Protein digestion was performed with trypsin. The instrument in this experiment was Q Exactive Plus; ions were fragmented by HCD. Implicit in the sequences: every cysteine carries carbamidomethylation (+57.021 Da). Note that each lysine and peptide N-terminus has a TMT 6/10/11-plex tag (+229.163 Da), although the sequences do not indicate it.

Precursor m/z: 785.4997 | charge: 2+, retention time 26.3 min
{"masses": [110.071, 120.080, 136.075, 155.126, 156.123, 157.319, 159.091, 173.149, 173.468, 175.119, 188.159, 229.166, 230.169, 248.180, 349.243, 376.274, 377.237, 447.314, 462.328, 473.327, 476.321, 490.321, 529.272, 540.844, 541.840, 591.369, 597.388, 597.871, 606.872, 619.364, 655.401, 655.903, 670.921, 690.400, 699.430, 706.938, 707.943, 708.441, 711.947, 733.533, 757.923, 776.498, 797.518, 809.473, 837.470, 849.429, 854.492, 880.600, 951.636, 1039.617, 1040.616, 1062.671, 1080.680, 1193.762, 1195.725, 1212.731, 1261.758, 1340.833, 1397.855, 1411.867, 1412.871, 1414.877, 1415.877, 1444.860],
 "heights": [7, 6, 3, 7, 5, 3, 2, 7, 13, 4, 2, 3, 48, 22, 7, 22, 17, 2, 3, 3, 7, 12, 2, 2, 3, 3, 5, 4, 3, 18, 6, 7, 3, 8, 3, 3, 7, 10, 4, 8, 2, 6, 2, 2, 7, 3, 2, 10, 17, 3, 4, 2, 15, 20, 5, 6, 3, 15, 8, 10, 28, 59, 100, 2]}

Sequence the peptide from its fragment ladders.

At charge 2+, a precursor m/z of 785.4997 gives a neutral mass of 1568.985 Da.

Beginning at water plus a proton (19.018), read the y ions from the C-terminus:
y1 376.274: +357.256 = K(+229.16)
y2 733.533: +357.259 = K(+229.16)
y3 880.600: +147.067 = F
y4 951.636: +71.036 = A
y5 1080.680: +129.044 = E
y6 1193.762: +113.082 = L/I
From the final y ion to the full peptide (MH+): 376.23 = F with the terminal +229.16

Stepping through the b ions from the N-terminus, beginning from a proton (1.007):
b1 377.237: +376.230 = F with the terminal +229.16
b2 490.321: +113.084 = L/I
b3 619.364: +129.043 = E
b4 690.400: +71.036 = A
b5 837.470: +147.070 = F
Beyond the last b ion, up to the whole peptide (MH+, less water): 714.51 = tentatively K(+229.16) + K(+229.16)

The peptide assignment is FLEAFKK, for which the calculated mass is 1568.990 Da. The masses do not tell L from I, so that choice is not read from the ladders.

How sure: 99%
Ions assigned: 376.27 = y1+; 733.53 = y2+; 880.60 = y3+; 951.64 = y4+; 476.32 = y4++; 1080.68 = y5+; 540.84 = y5++; 1193.76 = y6+; 597.39 = y6++; 377.24 = b1+; 490.32 = b2+; 619.36 = b3+; 690.40 = b4+; 837.47 = b5+; 597.87 = b6++; 1062.67 = y5-H2O+; 349.24 = a1+; 462.33 = a2+; 591.37 = a3+; 809.47 = a5+; 776.50 = precursor-H2O++; 120.08 = imm F; 230.17 = intact tag